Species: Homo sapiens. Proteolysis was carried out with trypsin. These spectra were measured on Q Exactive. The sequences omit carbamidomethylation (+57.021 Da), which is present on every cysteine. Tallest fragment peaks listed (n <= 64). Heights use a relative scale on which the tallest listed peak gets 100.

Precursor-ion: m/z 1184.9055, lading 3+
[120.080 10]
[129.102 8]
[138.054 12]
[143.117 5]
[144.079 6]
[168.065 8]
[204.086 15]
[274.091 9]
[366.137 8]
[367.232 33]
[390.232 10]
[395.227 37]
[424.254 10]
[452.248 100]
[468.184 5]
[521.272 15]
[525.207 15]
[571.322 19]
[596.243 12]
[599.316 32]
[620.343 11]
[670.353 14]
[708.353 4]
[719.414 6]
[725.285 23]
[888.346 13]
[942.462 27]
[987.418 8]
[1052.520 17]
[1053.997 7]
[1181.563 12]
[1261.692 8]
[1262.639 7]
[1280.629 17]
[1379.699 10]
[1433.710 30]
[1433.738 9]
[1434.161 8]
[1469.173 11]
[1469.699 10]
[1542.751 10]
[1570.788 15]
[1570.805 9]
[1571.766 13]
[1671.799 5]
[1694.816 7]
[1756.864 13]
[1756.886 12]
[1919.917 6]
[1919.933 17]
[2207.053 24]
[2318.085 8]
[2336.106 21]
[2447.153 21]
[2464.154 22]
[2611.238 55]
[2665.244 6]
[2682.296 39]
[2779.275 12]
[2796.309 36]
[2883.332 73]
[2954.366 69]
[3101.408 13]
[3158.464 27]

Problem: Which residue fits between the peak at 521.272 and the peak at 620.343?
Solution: The residue matching the gap of 99.071 is valine (V), residue mass 99.068.

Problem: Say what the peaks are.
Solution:
y4	390.232
y5	521.272
y6	620.343
y7	719.414
y8++	424.254
y12	1261.692
y14	1433.738
y15	1570.805
y16	1756.886
y17	1919.933
y19	2207.053
y20	2336.106
y21	2464.154
y22	2611.238
y23	2682.296
y24	2796.309
y25	2883.332
y26	2954.366
y27	3101.408
y28	3158.464
b4	395.227
b5	452.248
b6	599.316
b7	670.353
b10	942.462
y1-H2O	129.102
y20-H2O	2318.085
y21-NH3	2447.153
y23-NH3	2665.244
y24-NH3	2779.275
y26-NH3++	1469.173
a4	367.232
a6	571.322
F immonium	120.080

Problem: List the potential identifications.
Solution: (pyro)-QLGLGFASNAFQETWYWHGDVNSNKVVMSGVK
Chance of being right: 0.99
Lower-ranked matches: -